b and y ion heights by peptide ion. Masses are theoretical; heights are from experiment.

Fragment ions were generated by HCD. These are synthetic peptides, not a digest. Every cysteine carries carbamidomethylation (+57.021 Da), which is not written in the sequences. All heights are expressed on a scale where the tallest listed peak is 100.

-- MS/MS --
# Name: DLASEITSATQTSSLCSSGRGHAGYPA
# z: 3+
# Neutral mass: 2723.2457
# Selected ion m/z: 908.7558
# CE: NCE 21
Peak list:
187.108;5 <y2>
229.118;20 <b2>
300.155;18 <b3>
387.187;6 <b4>
478.230;2 <y5>
516.230;16 <b5>
629.314;18 <b6>
730.362;9 <b7>
753.841;4 <y15 2+>
804.365;6 <y16 2+>
817.394;6 <b8>
868.394;6 <y17 2+>
888.431;5 <b9>
918.918;28 <y18 2+>
954.437;22 <y19 2+>
989.479;3 <b10>
997.953;37 <y20 2+>
1048.477;100 <y21 2+>
1055.490;3 <b21 2+>
1105.019;43 <y22 2+>
1169.540;19 <y23 2+>
1213.056;26 <y24 2+>
1218.585;2 <b12>
1248.575;15 <y25 2+>

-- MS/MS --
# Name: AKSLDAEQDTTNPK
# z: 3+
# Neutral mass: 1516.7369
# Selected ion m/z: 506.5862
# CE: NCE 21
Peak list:
200.139;18 <b2>
244.166;23 <y2>
258.145;3 <b5 2+>
280.656;6 <y5 2+>
293.663;8 <b6 2+>
338.169;4 <y6 2+>
358.185;33 <b7 2+>
400.255;12 <b4>
402.198;38 <y7 2+>
422.214;32 <b8 2+>
459.256;29 <y4>
466.720;5 <y8 2+>
479.727;21 <b9 2+>
502.238;9 <y9 2+>
515.282;24 <b5>
530.251;13 <b10 2+>
559.752;7 <y10 2+>
560.304;42 <y5>
586.320;29 <b6>
659.810;6 <y12 2+>
675.331;100 <y6>
715.362;48 <b7>
803.389;42 <y7>
843.421;6 <b8>

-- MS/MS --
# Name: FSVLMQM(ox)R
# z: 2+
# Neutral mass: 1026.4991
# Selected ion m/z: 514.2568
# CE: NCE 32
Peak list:
175.119;24 <y1>
235.108;49 <b2>
291.130;3 <y4 2+>
322.154;6 <y2>
334.176;12 <b3>
347.672;11 <y5 2+>
397.207;4 <y6 2+>
450.213;37 <y3>
581.253;100 <y4>
694.337;96 <y5>
793.406;37 <y6>
880.438;27 <y7>